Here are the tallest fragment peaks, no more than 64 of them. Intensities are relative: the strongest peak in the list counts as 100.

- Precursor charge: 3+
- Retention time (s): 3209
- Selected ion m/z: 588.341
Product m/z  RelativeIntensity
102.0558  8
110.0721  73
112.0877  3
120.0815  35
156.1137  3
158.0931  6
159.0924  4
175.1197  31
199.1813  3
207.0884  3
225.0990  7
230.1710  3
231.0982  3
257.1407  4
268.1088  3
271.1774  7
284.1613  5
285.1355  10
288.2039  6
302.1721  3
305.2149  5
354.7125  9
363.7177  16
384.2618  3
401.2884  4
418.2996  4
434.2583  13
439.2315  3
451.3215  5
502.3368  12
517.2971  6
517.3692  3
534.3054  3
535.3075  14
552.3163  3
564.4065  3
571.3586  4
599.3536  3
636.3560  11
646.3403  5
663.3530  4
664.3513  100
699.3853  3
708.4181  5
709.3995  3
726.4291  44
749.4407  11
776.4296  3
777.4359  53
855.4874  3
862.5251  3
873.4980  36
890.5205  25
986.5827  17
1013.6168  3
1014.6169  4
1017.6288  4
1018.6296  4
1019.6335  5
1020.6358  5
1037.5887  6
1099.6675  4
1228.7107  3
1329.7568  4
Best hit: (+304.21)-ETEILFHSTLLR
Assignment confidence: firm
Mods: a TMTpro tag on the N-terminus
Chemical formula: C74[13C]7H132N18[15N]2O23
Monoisotopic mass: 1761.9950 Da
Bond coverage: 10 of 11
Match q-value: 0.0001
Protein: Nucleolar protein 6 (Nol6, Q8R5K4)
Taxon: Mus musculus
Stretches of unproven order: H7-S8
Annotated peaks: immonium E at 102.0558, immonium H at 110.0721, immonium R-NH3 at 112.0877, immonium F at 120.0815, y1-NH3 at 158.0931, y1 at 175.1197, internal HS-H2O at 207.0884, internal HS at 225.0990, internal TE at 231.0982, internal FH-CO at 257.1407, y2-NH3 at 271.1774, internal STL-H2O at 284.1613, internal FH at 285.1355, y2 at 288.2039, internal STL at 302.1721, cleaved tag at 305.2149, y6-H2O++ at 354.7125, y6++ at 363.7177, y3-NH3 at 384.2618, y3 at 401.2884, b1 at 434.2583, internal HSTL at 439.2315, y4 at 502.3368, b2-H2O at 517.2971, b2 at 535.3075, y5-H2O at 571.3586, a3 at 636.3560, b3-H2O at 646.3403, b3 at 664.3513, y6-H2O at 708.4181, y6-NH3 at 709.3995, y6 at 726.4291, a4 at 749.4407, b4 at 777.4359, y7-H2O at 855.4874, a5 at 862.5251, y7 at 873.4980, b5 at 890.5205, y8 at 986.5827, b6 at 1037.5887, y9 at 1099.6675, y10 at 1228.7107, y11 at 1329.7568

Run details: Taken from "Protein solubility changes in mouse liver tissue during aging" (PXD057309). The sample originates from Mus musculus. Liver fractions run on short gels, in-gel trypsin digestion, TMT 18-plex labelling, pooled, basic pH reverse-phase offline fractionation, nano C18 acidic LC-MS/MS (90 min) in data-dependent HCD mode. Digestion protease: trypsin. Spectra were recorded on Orbitrap Exploris 480 using HCD fragmentation.